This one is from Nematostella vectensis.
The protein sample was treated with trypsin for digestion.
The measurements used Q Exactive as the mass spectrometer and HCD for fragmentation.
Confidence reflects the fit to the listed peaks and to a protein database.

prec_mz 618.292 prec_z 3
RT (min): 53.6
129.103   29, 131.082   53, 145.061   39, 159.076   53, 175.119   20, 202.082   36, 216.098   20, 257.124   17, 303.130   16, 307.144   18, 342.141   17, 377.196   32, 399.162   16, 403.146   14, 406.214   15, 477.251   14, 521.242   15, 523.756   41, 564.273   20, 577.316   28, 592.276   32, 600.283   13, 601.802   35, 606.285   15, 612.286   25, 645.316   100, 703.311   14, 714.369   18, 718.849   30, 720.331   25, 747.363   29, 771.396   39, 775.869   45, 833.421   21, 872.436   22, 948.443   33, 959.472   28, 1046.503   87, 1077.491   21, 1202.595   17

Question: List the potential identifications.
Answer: SGGTGGFSGVSSTGHTVAMR
Confidence: very strong

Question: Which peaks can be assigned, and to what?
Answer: 131.082 (GT-CO internal), 145.061 (b2+), 159.076 (GT internal), 175.119 (y1+), 202.082 (b3+), 216.098 (GGT internal), 303.130 (b4+), 342.141 (b5-H2O+), 377.196 (y3+), 399.162 (b6-H2O+), 523.756 (y10++), 577.316 (y5+), 601.802 (y12++), 612.286 (p-H2O+++), 645.316 (y13++), 714.369 (y6+), 718.849 (y14++), 747.363 (y15++), 771.396 (y7+), 775.869 (y16++), 872.436 (y8+), 959.472 (y9+), 1046.503 (y10+), 1202.595 (y12+)